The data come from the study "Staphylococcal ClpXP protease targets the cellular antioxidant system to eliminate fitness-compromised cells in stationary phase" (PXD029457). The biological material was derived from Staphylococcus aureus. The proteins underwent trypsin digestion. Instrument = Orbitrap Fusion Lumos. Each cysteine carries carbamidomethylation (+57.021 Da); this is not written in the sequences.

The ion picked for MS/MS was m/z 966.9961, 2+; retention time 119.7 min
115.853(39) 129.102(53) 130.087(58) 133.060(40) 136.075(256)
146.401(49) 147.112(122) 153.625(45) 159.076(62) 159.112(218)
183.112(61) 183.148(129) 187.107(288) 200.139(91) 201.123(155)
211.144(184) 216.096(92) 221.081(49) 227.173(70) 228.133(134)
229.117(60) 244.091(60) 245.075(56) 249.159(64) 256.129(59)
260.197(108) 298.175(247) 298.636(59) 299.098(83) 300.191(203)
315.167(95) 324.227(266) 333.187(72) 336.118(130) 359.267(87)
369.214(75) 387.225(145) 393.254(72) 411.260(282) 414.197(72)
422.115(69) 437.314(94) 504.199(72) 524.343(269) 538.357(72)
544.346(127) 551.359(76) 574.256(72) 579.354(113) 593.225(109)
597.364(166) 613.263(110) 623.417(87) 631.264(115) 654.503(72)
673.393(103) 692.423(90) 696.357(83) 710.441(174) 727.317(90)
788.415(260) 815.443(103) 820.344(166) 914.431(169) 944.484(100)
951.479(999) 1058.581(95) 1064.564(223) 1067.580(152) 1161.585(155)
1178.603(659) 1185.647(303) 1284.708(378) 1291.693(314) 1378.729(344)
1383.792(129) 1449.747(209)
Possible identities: {"DGYVDVVQLEYNLLHR": "90%"}
PTMs: none
Error: +1.8 ppm
Matched intensity: 14%
Bond coverage: 7 of 15
Peak assignments:
  1284.708 y10
  1185.647 y9
  136.075 imm. Y
  336.118 b3
  1383.792 y11
  631.264 b6-H2O
  815.443 y6
  944.484 y7
  538.357 y4